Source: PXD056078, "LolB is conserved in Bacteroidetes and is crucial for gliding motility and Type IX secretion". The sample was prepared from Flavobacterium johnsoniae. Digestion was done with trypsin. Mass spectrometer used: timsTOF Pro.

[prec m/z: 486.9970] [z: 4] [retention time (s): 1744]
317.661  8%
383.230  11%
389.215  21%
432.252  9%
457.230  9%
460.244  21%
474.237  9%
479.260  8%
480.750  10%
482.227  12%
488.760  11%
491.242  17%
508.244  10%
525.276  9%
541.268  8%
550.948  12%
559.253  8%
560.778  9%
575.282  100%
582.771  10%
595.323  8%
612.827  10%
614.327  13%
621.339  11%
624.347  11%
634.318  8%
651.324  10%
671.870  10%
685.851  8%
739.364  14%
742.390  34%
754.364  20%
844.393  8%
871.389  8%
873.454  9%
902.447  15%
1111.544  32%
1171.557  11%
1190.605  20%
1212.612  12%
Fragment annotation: {"y3 +VDR": 389.22, "y4 +A": 460.24, "y5 +D": 575.28, "y12^3+": 474.24, "b5": 525.28, "b6 +V": 624.35, "b7 +D": 739.36, "b12^2+": 685.85, "b5-NH3": 508.24}
Peptide: NNKPAVDKQDFLDAVDR
Certainty: very likely
Modifications: none
Formula: C83H133N25O29
Theoretical neutral mass: 1943.9701 Da
Share of listed intensity explained: 35%
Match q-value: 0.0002
Protein's organism: Flavobacterium johnsoniae
Observed mass: 1943.959 Da